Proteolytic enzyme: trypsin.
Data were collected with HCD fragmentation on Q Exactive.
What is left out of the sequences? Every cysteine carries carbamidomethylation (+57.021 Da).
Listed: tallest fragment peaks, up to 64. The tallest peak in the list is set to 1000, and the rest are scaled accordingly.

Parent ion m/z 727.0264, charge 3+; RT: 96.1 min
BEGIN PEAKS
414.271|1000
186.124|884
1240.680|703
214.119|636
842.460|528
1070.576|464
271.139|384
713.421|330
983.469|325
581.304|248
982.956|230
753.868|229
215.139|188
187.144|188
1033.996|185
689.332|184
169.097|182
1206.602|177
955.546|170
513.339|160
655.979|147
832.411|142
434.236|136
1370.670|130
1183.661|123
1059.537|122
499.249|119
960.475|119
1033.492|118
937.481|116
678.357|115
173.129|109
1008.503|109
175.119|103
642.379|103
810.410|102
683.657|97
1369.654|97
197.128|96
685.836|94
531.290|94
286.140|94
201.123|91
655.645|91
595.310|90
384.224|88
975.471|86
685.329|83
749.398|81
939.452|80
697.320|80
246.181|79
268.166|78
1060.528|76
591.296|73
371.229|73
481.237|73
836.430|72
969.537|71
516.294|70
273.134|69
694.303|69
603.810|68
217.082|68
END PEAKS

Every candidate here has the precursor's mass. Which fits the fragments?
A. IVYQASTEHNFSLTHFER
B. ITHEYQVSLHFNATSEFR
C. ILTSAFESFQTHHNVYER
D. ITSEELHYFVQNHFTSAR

Selected: D, ITSEELHYFVQNHFTSAR. Totals of matched b and y ions: 3 for A, 5 for B, 2 for C and 16 for D.

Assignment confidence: 0.99
Explained peaks:
- 175.119: y1
- 187.144: a2
- 197.128: b2-18
- 215.139: b2
- 434.236: y4
- 581.304: y5
- 603.810: y10(2+)
- 655.645: y16(3+)
- 655.979: y16(3+) 13C
- 685.329: y11(2+)
- 685.836: y11(2+) 13C
- 689.332: y17(3+)
- 753.868: y12(2+)
- 810.410: b7
- 832.411: y7
- 939.452: y15(2+)
- 960.475: y8
- 982.956: y16(2+)
- 1033.492: y17(2+)
- 1033.996: y17(2+) 13C
- 1059.537: y9
- 1206.602: y10
- 1369.654: y11